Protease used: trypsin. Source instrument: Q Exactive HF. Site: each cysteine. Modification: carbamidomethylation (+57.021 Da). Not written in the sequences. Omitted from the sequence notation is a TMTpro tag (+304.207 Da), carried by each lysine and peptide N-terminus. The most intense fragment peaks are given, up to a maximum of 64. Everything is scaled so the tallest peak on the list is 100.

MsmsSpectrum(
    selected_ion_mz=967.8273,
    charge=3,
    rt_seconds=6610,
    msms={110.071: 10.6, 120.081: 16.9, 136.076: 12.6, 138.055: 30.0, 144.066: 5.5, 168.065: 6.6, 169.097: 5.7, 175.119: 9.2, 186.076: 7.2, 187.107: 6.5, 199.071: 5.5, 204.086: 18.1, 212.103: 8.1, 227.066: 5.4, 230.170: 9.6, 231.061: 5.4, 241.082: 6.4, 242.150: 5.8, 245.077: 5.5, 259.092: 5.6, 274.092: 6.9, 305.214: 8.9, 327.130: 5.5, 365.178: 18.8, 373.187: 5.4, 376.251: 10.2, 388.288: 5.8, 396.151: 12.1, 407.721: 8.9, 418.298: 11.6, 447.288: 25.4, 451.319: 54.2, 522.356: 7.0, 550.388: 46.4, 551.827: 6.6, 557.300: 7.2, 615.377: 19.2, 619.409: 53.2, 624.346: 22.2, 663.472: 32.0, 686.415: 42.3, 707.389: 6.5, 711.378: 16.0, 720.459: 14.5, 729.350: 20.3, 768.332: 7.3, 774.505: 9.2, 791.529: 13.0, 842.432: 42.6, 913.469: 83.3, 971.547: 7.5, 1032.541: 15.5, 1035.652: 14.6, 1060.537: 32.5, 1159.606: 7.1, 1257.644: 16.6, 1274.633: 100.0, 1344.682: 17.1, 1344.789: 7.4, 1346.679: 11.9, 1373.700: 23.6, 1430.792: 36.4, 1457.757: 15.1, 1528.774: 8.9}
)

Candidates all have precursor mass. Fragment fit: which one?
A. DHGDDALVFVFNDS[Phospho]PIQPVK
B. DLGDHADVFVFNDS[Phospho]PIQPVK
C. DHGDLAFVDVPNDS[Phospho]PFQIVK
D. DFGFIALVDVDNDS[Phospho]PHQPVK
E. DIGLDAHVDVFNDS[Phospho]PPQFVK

C; DHGDLAFVDVPNDS[Phospho]PFQIVK. Matching b and y ions: 8 for A, 7 for B, 15 for C, 2 for D and 2 for E.

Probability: 0.99
Peak labels: 110.07 = immonium H; 120.08 = immonium F; 212.10 = int. PN; 242.15 = int. QI; 305.21 = tag ion; 327.13 = int. PND; 365.18 = b4++; 373.19 = int. PFQ; 451.32 = y1; 550.39 = y2; 557.30 = b2; 663.47 = y3; 729.35 = b4; 774.51 = y4-NH3; 791.53 = y4; 842.43 = b5; 913.47 = b6; 1032.54 = a7; 1035.65 = y6; 1060.54 = b7; 1159.61 = b8; 1274.63 = b9; 1373.70 = b10; 1430.79 = y10-H3PO4; 1528.77 = y10